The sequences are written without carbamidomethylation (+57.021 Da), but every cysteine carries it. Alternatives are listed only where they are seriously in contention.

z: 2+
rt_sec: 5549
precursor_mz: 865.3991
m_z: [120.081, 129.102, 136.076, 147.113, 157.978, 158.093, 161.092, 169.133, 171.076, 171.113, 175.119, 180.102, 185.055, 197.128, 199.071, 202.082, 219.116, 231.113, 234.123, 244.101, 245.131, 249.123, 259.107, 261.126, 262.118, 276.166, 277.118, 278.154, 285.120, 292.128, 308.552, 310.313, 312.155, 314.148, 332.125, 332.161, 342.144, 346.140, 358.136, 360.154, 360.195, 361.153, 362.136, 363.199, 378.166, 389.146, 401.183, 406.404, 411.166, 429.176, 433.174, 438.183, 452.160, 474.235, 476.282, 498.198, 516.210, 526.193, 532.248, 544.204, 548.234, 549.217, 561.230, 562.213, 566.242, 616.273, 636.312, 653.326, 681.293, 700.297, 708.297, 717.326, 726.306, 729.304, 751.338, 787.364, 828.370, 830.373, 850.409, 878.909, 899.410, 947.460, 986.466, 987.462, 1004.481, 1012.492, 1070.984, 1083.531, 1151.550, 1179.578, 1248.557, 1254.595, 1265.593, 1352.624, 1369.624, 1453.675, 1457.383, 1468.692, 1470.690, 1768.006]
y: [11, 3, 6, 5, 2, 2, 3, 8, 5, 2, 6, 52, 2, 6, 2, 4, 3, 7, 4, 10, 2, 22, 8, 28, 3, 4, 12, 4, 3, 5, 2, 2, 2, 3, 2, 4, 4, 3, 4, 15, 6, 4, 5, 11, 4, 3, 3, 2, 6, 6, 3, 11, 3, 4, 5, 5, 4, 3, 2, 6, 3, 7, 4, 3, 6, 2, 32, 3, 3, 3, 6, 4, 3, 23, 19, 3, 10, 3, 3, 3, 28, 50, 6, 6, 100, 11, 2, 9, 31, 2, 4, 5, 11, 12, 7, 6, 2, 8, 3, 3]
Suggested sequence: EFTSNFGPVDCLSTR
ID confidence: very high, 99%
Lower-ranked matches: none found
Elemental formula: C74H112N20O26S
Calculated mass: 1728.7777 Da
Mass error: +3.4 ppm
Bonds covered: 13 of 14
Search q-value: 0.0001
Residues whose order the peaks leave open: E1-F2
Identified fragments:
Imm-F	120.081
y1-NH3	158.093
int PV-CO	169.133
y1	175.119
int PV	197.128
int SN	202.082
int NF-CO	234.123
a2	249.123
b2-H2O	259.107
int NF	262.118
y2	276.166
b2	277.118
int PVD	312.155
b3-H2O	360.154
int CLS	361.153
y3	363.199
b3	378.166
int DCL	389.146
y8++	474.235
y4	476.282
b5-H2O	561.230
b5-NH3	562.213
y5	636.312
b6-H2O	708.297
b6	726.306
y6	751.338
y7	850.409
y8	947.460
y9-H2O	986.466
y9-NH3	987.462
y9	1004.481
y10	1151.550
y11-NH3	1248.557
y11	1265.593
y12	1352.624
y13	1453.675

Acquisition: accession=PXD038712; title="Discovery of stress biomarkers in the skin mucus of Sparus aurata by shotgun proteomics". Organism of origin: Sparus aurata. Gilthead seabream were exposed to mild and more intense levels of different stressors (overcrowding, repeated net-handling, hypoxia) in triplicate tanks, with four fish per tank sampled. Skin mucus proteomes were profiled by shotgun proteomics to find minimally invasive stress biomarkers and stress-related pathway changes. enzyme=trypsin. The mass spectrometer used for acquisition was Q Exactive.